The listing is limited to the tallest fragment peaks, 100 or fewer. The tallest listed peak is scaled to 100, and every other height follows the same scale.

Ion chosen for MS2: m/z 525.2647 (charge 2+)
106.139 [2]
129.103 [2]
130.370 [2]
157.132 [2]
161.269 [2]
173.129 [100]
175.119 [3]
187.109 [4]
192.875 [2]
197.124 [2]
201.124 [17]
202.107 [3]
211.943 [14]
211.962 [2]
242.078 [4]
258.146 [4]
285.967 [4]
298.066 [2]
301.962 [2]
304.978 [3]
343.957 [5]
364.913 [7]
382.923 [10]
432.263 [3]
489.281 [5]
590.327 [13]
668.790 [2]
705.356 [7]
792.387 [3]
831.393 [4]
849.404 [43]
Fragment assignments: y1 +R (175.119); y4 +GSI (432.263); y5 +G (489.281); y6 +T (590.327); y7 +D (705.356); y8 +S (792.387); y9 +G (849.404); b2 +SL (201.124); b3 +G (258.146); y9-H2O (831.393); a2 (173.129)
What it could be:
1) SLGSDTGGSIR, near certain
Modified residues: none | Molecular formula: C41H72N14O18 | Error: -0.1 ppm | Intensity explained: 73% | Backbone bonds with an ion: 7 of 10 | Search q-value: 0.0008 | Source protein: Glutamyl-tRNA(Gln) amidotransferase subunit A (gatA, O06491) | Protein positions: 170-180 | Protein's organism: Bacillus subtilis | Specificity: one end was not made by the enzyme | Order taken from the database: S1-L2, G8-I10

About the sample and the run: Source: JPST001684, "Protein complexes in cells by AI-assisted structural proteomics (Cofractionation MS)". Species sampled: Bacillus subtilis subsp. subtilis str. 168. Protease: trypsin. Instrument of acquisition: Q Exactive.